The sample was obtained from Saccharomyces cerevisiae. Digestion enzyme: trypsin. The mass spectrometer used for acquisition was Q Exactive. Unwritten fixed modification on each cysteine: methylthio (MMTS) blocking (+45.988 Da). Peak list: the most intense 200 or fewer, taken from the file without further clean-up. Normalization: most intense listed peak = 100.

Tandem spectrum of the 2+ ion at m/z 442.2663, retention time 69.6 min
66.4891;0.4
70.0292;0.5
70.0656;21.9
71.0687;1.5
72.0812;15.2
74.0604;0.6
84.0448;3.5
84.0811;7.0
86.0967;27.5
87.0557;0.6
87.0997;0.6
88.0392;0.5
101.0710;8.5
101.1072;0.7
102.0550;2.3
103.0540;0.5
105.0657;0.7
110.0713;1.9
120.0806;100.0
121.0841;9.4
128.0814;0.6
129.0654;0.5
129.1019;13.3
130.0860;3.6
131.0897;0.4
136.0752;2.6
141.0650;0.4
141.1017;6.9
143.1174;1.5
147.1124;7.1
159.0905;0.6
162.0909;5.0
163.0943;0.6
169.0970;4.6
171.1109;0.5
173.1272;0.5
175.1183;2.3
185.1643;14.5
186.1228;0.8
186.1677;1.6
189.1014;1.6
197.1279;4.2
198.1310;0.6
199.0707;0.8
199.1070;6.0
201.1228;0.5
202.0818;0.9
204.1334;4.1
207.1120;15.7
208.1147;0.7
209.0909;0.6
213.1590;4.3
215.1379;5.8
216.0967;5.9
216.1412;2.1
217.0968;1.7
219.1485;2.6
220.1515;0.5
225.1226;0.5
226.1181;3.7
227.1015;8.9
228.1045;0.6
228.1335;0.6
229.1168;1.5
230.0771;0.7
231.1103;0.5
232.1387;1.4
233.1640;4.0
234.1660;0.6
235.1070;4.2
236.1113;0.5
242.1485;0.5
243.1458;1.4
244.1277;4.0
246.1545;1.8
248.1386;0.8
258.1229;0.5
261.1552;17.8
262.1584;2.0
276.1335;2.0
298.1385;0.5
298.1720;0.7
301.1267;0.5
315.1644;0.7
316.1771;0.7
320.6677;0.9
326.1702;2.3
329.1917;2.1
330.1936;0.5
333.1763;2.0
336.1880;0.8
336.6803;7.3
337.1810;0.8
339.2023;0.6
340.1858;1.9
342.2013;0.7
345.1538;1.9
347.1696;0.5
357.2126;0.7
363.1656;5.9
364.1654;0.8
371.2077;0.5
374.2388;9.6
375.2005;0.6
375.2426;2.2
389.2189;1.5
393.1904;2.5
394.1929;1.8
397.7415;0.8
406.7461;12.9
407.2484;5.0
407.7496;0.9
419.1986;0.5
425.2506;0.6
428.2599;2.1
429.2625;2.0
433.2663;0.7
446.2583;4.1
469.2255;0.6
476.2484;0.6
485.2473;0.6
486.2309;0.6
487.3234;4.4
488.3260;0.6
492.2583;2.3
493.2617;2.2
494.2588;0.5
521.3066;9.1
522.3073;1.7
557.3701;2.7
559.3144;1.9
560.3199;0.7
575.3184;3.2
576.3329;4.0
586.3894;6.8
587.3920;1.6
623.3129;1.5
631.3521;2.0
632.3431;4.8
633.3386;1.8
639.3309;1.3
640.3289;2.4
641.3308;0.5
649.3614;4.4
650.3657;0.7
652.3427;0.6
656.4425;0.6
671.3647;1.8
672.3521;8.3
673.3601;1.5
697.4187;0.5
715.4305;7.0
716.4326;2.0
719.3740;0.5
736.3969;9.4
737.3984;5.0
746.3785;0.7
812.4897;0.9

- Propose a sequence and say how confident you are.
  APEVLLGGK (confidence 99%)

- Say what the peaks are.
    70.0656 imm P
  71.0687 imm P+i
  72.0812 imm V
  84.0448 imm E-H2O
  84.0811 imm K-NH3
  86.0967 imm L/I
  87.0997 imm L/I+i
  101.1072 imm K
  102.0550 imm E
  129.1019 y1-H2O
  130.0860 y1-NH3
  131.0897 y1-NH3+i
  141.1017 a2
  147.1124 y1
  169.0970 b2
  186.1228 y2-H2O
  204.1334 y2
  228.1335 internal LGG
  243.1458 y3-H2O
  244.1277 y3-NH3
  261.1552 y3
  262.1584 y3+i
  298.1385 b3
  326.1702 internal PEV
  342.2013 internal EVL
  357.2126 y4-NH3
  374.2388 y4
  375.2426 y4+i
  397.7415 y8-H2O^2
  406.7461 y8^2
  407.2484 y8^2+i
  407.7496 y8^2+2i
  487.3234 y5
  488.3260 y5+i
  586.3894 y6
  587.3920 y6+i
  697.4187 y7-H2O
  715.4305 y7
  716.4326 y7+i
  812.4897 y8
Another precursor seems to contribute: FSQFLNK, 2+, precursor 442.24. Ions: b2 235.1070, b3 363.1656, y4 521.3066, b5 623.3129, y5 649.3614, y6 736.3969